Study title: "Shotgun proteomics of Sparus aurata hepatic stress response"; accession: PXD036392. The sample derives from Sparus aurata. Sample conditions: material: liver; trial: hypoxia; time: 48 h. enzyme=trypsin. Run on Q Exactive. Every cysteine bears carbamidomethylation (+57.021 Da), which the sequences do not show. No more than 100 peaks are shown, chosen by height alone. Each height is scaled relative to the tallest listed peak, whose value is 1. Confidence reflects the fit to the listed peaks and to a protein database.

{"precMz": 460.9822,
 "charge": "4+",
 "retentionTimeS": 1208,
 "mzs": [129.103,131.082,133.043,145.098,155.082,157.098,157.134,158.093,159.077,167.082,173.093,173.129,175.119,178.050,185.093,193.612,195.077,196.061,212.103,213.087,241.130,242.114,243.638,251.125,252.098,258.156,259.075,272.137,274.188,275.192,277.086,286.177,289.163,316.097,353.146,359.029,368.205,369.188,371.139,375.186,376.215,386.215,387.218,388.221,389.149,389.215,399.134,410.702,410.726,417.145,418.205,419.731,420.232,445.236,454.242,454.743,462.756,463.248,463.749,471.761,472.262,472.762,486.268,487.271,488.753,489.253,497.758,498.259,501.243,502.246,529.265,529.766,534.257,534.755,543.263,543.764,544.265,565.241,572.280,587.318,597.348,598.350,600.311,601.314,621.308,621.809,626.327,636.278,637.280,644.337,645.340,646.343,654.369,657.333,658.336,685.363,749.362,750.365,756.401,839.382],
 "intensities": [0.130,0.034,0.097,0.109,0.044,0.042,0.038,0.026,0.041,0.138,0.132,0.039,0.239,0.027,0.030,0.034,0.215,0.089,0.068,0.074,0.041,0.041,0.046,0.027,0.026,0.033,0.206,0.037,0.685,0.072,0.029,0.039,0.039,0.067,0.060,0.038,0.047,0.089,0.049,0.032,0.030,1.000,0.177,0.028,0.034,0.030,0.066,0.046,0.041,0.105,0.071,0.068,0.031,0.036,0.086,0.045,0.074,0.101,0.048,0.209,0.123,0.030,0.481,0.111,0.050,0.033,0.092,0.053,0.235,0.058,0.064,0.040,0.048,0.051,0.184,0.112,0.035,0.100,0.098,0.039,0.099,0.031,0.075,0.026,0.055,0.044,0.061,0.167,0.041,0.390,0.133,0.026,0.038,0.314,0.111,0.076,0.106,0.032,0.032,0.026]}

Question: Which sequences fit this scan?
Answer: TRKPNPGSSCVGVDPNR
P(correct): 0.99

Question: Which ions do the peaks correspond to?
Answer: 133.043 is C(cam) immonium, 158.093 is y1-NH3+, 175.119 is y1+, 193.612 is y3++, 241.130 is b2-NH3+, 242.114 is internal PGS, 251.125 is y4++, 258.156 is b2+, 272.137 is y2-NH3+, 289.163 is y2+, 368.205 is y3-H2O+, 369.188 is y3-NH3+, 376.215 is b7++, 386.215 is y3+, 387.218 is y3+ iso1, 388.221 is y3+ iso2, 410.726 is b8-H2O++, 419.731 is b8++, 420.232 is b8++ iso1, 454.242 is b9-H2O++, 454.743 is b9-H2O++ iso1, 463.248 is b9++, 463.749 is b9++ iso1, 501.243 is y4+, 502.246 is y4+ iso1, 534.257 is b10-H2O++, 534.755 is b10-NH3++, 543.263 is b10++, 543.764 is b10++ iso1, 544.265 is b10++ iso2, 597.348 is b5+, 598.350 is b5+ iso1, 600.311 is y5+, 601.314 is y5+ iso1, 621.308 is b12++, 621.809 is b12++ iso1, 657.333 is y6+, 658.336 is y6+ iso1, 756.401 is y7+
Another precursor seems to contribute: EM(+15.99)GTPDVR/2 at m/z 460.71, with 274.188 is y2+, 277.086 is b2+, 389.215 is y3+, 486.268 is y4+, 587.318 is y5+, 644.337 is y6+